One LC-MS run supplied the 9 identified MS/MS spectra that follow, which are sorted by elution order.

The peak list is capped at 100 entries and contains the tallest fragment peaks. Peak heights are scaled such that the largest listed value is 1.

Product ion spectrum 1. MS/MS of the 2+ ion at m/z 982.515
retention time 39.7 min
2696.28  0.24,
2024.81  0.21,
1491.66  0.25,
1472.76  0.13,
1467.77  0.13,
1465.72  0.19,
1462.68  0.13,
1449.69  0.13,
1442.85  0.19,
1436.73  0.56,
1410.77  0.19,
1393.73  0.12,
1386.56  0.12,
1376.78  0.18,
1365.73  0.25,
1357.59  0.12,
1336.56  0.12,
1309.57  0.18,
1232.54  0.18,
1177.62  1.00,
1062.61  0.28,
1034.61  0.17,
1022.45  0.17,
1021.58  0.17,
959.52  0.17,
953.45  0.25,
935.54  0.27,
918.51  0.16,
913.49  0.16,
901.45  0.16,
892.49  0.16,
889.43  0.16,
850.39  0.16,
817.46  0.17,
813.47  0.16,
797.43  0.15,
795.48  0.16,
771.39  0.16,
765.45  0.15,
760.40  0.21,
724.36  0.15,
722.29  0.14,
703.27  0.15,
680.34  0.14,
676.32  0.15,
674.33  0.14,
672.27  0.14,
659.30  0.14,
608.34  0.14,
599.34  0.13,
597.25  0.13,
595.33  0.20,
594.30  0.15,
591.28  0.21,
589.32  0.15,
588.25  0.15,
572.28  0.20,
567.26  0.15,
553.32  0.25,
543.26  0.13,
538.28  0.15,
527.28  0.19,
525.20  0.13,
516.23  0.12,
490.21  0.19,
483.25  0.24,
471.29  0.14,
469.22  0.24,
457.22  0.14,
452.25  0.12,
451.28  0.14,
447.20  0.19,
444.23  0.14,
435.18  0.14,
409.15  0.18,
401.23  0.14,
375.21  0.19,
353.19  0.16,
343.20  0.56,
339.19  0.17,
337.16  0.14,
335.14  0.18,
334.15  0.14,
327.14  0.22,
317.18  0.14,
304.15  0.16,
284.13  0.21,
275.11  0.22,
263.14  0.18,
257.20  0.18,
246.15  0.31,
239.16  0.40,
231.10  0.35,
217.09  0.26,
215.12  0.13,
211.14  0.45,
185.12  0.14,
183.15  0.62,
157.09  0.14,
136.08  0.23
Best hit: YLNFIRGVVDSEDLPLN
Confidence: 90%
Interpreted peaks: 246.15 y2, 343.20 y3, 538.28 b4, 589.32 b10^2, 1034.61 a9, 1062.61 b9, 1177.62 b10, 1393.73 b12

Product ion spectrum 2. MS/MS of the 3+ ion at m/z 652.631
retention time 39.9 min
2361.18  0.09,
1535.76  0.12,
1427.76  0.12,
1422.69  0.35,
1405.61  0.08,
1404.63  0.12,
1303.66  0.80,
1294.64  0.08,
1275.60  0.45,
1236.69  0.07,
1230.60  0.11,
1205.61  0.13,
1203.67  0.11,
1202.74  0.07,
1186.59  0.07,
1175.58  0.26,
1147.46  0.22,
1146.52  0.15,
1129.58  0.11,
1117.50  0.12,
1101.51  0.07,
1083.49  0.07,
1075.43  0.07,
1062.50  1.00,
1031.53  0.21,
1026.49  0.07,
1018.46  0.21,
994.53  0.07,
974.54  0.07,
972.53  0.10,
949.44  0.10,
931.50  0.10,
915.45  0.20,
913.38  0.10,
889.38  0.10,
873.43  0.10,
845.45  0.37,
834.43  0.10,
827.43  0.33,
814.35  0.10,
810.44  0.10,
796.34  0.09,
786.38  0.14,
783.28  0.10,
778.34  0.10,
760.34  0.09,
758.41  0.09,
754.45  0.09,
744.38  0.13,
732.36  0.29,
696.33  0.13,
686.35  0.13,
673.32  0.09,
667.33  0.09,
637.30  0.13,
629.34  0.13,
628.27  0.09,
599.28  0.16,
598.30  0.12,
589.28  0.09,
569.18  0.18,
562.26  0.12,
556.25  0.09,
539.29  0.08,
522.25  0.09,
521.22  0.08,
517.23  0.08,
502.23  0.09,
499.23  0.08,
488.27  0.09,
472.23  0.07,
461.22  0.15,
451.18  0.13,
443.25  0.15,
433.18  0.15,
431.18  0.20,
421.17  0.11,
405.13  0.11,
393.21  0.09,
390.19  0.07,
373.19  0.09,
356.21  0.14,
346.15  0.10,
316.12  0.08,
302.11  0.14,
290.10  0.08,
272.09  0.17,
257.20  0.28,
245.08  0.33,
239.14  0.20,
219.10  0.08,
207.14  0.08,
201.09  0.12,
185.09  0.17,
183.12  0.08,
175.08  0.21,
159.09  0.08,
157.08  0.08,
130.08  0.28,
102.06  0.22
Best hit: SSDLNKSIWDEFISDEA
Confidence: 99%
Taxon: Homo sapiens
Interpreted peaks: 159.09 immonium W, 201.09 y2-H2O, 219.10 y2, 272.09 b3-H2O, 290.10 b3, 316.12 y3-H2O, 421.17 y4, 499.23 b5-H2O, 517.23 b5, 732.36 b7, 827.43 b8-H2O, 845.45 b8, 1031.53 b9, 1146.52 b10, 1275.60 b11, 1404.63 b12-H2O, 1405.61 b12-NH3, 1422.69 b12, 1535.76 b13

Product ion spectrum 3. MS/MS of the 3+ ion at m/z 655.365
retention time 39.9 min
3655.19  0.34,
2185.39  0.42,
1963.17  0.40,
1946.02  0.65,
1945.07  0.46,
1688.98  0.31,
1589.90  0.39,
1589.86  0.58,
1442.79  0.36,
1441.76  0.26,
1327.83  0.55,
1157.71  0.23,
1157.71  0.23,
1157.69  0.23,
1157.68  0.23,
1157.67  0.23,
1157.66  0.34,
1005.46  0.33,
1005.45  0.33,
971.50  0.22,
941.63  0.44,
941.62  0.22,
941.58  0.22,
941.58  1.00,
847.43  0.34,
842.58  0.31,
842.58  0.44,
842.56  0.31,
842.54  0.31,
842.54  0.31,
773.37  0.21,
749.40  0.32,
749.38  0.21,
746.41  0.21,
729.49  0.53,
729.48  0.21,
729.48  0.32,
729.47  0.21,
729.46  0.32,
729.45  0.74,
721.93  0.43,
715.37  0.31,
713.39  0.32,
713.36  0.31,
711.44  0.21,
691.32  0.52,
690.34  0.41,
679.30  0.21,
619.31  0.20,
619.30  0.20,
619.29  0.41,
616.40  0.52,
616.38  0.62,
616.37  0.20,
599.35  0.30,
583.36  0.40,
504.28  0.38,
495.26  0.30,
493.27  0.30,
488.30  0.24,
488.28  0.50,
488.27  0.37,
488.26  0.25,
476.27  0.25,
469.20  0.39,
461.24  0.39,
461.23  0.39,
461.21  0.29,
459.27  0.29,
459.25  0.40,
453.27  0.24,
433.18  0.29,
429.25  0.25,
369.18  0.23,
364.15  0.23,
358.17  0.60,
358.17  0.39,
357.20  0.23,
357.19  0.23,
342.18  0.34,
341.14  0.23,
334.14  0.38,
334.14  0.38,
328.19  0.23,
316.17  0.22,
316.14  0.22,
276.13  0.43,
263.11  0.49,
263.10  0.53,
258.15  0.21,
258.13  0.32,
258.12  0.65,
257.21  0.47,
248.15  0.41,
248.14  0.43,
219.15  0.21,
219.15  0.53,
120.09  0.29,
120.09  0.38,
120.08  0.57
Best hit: QFVFDAVTDVIIKNNLK
Confidence: 99%
Interpreted peaks: 248.14 a2, 258.12 b2-H2O, 276.13 b2, 334.14 int. FDA, 342.18 int. NNL, 357.19 b3-H2O, 358.17 b3-NH3, 488.28 y4, 599.35 y5-NH3, 616.38 y5, 619.29 b5-H2O, 691.32 b6-NH3, 713.39 y13-NH3^2, 729.46 y6, 842.54 y7, 941.62 y8, 1005.46 b9-H2O, 1157.69 y10, 1589.90 y14, 1688.98 y15

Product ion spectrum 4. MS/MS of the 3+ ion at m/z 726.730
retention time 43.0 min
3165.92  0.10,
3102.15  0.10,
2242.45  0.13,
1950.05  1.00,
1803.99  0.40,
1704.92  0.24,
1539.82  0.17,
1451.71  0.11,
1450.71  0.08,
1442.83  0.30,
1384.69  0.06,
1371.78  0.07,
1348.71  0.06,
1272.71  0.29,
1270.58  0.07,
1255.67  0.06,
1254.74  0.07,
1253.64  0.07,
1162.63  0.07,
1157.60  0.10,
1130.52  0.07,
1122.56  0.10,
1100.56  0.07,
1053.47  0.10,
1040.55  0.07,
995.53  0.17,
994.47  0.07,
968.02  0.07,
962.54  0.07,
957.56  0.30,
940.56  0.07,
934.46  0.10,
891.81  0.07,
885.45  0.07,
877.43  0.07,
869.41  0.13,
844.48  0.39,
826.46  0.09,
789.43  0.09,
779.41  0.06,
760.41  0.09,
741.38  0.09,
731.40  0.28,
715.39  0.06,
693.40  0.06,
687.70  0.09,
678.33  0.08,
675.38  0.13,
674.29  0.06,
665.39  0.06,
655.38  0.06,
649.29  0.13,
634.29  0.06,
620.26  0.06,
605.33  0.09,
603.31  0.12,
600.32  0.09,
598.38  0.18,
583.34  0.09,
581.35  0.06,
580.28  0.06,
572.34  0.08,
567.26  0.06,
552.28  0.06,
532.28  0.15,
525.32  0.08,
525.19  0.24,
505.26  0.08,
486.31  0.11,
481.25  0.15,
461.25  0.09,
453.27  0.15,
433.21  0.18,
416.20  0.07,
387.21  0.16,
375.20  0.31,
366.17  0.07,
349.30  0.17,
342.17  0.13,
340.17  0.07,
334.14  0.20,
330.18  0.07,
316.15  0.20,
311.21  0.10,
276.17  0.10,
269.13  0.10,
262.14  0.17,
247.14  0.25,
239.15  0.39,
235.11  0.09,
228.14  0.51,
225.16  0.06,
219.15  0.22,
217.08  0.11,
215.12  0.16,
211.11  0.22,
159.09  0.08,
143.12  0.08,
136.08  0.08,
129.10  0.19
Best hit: VQFVFDAVTDVIIKNNLKD
Confidence: 99%
Interpreted peaks: 211.11 b2-NH3, 262.14 y2, 334.14 int. FDA, 342.17 int. NNL, 375.20 b3, 433.21 int. VFDA, 603.31 y5, 731.40 y6, 779.41 y14^2, 844.48 y7, 940.56 y8-NH3, 957.56 y8, 1122.56 b10, 1255.67 y11-NH3, 1272.71 y11, 1371.78 y12, 1442.83 y13, 1539.82 y14-H2O, 1704.92 y15, 1803.99 b16

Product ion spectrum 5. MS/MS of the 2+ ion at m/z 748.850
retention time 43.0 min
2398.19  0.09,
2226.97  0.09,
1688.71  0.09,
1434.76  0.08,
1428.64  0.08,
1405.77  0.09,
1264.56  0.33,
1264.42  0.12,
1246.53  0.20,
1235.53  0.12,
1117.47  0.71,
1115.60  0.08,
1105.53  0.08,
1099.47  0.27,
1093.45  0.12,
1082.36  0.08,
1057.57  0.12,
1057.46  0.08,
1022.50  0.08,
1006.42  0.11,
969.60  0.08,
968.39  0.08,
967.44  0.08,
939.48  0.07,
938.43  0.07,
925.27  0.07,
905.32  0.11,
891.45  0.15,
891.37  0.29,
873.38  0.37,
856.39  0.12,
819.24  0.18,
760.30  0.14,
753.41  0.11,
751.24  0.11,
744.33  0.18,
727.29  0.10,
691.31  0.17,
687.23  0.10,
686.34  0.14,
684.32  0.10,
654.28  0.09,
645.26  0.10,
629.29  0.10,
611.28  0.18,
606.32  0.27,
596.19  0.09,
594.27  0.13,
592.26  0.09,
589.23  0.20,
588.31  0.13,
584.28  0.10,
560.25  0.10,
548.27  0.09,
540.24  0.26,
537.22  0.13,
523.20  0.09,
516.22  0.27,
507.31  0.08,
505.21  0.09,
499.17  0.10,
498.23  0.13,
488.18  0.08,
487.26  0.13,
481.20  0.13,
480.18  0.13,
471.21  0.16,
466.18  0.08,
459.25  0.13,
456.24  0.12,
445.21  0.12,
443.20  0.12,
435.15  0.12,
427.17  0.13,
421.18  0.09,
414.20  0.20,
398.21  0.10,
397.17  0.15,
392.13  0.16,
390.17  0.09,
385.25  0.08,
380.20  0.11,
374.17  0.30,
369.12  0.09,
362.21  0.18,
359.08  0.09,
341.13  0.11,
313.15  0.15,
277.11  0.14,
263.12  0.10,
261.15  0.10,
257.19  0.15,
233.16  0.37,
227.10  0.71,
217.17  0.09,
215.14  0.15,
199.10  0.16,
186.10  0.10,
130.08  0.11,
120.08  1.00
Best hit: ADGNGTIDFPEFLT
Confidence: 90%
Taxon: Homo sapiens
Interpreted peaks: 120.08 immonium F, 215.14 y2-H2O, 362.21 y3-H2O, 374.17 int. FPE, 487.26 int. PEFL, 588.31 y5-H2O, 606.32 y5, 611.28 b7-H2O, 629.29 b7, 727.29 b8-NH3, 744.33 b8, 873.38 b9-H2O, 891.37 b9, 1099.47 b11-H2O, 1117.47 b11, 1246.53 b12-H2O, 1264.56 b12

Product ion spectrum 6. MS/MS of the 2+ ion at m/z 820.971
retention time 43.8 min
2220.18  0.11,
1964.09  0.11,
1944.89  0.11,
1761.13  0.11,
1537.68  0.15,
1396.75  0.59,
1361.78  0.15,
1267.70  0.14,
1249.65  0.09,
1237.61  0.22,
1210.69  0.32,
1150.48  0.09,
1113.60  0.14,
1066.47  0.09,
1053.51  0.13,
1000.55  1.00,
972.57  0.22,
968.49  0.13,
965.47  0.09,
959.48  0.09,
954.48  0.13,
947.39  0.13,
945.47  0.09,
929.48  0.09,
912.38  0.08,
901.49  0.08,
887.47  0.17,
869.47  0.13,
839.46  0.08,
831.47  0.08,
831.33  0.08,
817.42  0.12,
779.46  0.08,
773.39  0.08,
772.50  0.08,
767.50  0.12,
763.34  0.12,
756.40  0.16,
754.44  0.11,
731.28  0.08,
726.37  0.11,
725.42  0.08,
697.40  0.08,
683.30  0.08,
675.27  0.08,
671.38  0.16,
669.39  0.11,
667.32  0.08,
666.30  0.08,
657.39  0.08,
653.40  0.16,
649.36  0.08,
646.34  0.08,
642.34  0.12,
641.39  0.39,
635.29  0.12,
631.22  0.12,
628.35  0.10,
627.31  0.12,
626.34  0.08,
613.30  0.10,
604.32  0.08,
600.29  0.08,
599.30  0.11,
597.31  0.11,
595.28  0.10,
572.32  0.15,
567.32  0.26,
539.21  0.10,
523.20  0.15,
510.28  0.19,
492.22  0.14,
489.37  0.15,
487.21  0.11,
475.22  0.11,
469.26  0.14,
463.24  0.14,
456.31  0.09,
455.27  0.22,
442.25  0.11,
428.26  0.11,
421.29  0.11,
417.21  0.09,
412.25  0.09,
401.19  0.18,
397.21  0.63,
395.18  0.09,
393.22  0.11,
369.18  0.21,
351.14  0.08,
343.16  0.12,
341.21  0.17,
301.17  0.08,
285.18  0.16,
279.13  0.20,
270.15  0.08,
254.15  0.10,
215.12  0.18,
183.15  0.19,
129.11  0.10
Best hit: MKGIAAVTDIPLGEII
Confidence: 90%
Taxon: Homo sapiens
Interpreted peaks: 397.21 int. PLGE, 572.32 b6, 641.39 y6, 671.38 b7, 754.44 b8-H2O, 869.47 b9-H2O, 887.47 b9, 1000.55 b10, 1210.69 b12, 1267.70 b13, 1396.75 b14

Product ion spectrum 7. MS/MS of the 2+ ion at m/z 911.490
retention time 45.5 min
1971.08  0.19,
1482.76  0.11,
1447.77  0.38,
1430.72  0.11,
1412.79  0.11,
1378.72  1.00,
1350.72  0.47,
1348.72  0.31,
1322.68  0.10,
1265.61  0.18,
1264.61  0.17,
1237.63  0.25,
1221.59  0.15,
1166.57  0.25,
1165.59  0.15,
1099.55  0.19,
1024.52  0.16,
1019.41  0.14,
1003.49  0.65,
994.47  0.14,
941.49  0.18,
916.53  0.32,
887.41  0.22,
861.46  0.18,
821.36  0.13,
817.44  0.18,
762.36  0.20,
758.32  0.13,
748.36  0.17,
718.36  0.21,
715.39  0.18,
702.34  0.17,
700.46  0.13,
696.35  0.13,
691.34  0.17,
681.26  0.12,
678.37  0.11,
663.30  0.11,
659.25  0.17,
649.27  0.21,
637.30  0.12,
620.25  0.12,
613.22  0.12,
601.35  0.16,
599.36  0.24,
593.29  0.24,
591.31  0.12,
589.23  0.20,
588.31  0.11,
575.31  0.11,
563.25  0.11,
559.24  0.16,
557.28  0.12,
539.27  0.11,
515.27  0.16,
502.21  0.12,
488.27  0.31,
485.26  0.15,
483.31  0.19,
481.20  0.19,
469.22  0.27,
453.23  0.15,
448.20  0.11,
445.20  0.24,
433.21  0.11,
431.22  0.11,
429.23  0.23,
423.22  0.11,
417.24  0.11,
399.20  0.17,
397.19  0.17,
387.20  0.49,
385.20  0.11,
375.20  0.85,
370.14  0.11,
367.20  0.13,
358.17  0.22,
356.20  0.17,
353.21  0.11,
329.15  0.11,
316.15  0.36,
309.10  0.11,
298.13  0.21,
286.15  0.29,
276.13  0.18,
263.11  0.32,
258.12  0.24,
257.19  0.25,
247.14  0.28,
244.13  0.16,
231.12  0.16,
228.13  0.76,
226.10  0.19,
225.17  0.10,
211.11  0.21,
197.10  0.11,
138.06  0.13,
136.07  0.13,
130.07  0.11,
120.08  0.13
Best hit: VQFVFDAVTDVIIKNN
Confidence: 90%
Interpreted peaks: 120.08 immonium F, 211.11 b2-NH3, 228.13 b2, 358.17 b3-NH3, 375.20 b3, 715.39 y13-H2O^2, 718.36 b6-H2O, 1221.59 b11, 1348.72 y12, 1430.72 y13-NH3, 1447.77 b13

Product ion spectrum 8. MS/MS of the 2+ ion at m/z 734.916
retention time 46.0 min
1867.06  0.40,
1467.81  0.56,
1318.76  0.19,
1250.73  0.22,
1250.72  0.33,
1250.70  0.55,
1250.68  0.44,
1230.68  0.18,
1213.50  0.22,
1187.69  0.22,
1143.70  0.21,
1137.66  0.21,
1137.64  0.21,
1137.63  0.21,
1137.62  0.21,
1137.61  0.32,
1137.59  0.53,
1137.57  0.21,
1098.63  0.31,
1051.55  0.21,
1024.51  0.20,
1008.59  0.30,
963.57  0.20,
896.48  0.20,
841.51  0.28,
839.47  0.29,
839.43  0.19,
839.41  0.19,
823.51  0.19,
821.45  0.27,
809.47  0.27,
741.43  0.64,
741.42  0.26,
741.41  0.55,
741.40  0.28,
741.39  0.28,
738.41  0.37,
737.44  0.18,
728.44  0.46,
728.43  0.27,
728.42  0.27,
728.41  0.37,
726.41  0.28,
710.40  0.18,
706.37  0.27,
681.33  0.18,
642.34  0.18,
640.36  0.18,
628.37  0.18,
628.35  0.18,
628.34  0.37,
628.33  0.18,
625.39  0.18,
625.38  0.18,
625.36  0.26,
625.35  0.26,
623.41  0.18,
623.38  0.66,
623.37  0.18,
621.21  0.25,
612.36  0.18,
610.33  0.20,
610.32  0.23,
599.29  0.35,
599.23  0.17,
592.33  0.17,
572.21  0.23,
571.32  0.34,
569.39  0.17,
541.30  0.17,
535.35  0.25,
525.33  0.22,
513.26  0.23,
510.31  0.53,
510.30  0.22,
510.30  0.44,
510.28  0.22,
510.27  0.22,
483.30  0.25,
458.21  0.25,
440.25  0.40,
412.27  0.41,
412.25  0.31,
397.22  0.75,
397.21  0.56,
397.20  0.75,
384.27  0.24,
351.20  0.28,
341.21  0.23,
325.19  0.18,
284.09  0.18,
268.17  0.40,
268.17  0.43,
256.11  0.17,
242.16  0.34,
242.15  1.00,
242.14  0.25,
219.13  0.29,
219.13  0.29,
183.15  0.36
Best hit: GIAAVTDIPLGEIIS
Confidence: 99%
Taxon: Homo sapiens
Interpreted peaks: 219.13 y2, 242.15 b3, 412.25 b5, 610.32 b7-H2O, 628.33 b7, 710.40 y7-H2O, 726.41 precursor-NH3^2, 728.42 y7, 741.41 b8, 823.51 y8-H2O, 841.51 y8, 1008.59 b11, 1137.62 b12, 1250.70 b13

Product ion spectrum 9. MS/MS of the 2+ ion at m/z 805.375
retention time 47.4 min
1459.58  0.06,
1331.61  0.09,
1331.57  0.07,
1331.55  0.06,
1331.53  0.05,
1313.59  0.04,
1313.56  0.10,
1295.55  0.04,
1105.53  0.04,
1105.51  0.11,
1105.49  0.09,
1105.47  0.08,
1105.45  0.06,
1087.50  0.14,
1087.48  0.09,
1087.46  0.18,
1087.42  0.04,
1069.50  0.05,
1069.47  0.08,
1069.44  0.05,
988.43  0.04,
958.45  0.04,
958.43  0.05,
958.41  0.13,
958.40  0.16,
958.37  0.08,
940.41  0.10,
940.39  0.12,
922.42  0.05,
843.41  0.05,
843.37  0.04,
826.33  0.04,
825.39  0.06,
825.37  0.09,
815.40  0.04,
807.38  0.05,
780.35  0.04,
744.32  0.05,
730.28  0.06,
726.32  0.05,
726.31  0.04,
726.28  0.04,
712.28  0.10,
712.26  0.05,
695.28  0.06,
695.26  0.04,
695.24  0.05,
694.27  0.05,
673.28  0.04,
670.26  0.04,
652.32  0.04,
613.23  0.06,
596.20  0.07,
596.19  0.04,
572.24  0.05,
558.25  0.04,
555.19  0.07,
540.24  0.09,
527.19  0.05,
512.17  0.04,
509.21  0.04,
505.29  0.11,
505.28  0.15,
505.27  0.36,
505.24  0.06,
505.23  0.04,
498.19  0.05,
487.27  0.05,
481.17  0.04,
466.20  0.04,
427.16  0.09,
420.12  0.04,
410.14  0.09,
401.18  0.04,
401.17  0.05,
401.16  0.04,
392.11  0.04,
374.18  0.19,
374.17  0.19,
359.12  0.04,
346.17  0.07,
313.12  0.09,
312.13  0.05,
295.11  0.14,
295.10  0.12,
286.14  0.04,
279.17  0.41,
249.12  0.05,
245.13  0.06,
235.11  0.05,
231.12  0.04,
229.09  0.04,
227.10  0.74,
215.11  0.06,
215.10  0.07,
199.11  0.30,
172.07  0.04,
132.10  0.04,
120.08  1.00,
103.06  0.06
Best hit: VDADGNGTIDFPEFL
Confidence: 99%
Taxon: Homo sapiens
Interpreted peaks: 120.08 immonium F, 215.10 b2, 229.09 int. GNG, 279.17 y2, 286.14 b3, 359.12 int. DADG, 401.17 b4, 505.27 y4, 572.24 b6, 652.32 y5, 712.28 b8-H2O, 825.37 b9-H2O, 940.41 b10-H2O, 958.41 b10, 1087.48 b11-H2O, 1105.47 b11, 1313.56 b13-H2O, 1331.57 b13

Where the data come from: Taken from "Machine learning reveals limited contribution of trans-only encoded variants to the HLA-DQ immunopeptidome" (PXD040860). The sample was sourced from Homo sapiens. Sample details: run type: fraction series; strain: IHW09063; material: HLA-homozygous B lymphoblastoid cells; medium: RPMI with 15% fetal bovine serum and sodium pyruvate; extract: HLA-DQ-bound peptides (SPVL3 antibody affinity eluate); fraction: RP-HPLC fraction 26. The spectra come from peptides that were not subjected to protease digestion. Spectrometer: TripleTOF 5600.